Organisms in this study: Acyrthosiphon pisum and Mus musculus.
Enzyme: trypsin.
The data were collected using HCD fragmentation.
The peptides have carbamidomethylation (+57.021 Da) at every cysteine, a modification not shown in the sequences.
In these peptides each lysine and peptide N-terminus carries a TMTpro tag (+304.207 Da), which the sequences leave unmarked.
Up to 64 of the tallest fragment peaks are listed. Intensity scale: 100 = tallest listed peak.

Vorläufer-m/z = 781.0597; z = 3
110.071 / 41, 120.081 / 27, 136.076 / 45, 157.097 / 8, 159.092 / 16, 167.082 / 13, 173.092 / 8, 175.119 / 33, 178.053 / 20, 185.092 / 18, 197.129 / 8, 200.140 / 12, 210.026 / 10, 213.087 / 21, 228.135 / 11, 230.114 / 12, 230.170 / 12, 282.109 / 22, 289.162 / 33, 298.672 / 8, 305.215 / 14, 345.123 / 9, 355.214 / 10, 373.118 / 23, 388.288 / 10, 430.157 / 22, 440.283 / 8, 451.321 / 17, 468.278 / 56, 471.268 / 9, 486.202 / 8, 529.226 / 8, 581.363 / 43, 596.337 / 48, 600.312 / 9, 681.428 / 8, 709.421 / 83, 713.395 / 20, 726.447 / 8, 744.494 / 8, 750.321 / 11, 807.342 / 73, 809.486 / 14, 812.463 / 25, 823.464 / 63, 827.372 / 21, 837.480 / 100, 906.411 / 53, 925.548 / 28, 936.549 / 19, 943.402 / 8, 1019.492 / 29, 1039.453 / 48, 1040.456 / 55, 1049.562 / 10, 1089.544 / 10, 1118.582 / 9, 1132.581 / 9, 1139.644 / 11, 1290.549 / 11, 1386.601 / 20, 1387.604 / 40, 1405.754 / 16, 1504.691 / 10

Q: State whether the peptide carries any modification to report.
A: No modification to report.

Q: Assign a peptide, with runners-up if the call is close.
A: YLQQPDCLLVGTNMDNR, 99%

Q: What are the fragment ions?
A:
- b4+, 837.48
- b3+, 709.42
- y7+, 807.34
- b1+, 468.28
- y8+, 906.41
- Imm-Y, 136.08
- b2+, 581.36
- y2+, 289.16
- y1+, 175.12
- y9+, 1019.49
- internal PDC, 373.12
- internal PD, 213.09
- internal PD-CO, 185.09
- whole tag, 305.22
- a4+, 809.49
- y6+, 750.32
- b6+, 1049.56
- y13+, 1504.69
- y10+, 1132.58
- internal VG, 157.10
- internal PDCL, 486.20
- a1+, 440.28
- a3+, 681.43

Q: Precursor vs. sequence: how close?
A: Compared with the calculated m/z (781.0582), the error amounts to +2.0 ppm.

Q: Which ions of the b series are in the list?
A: b1, b2, b3, b4 and b6.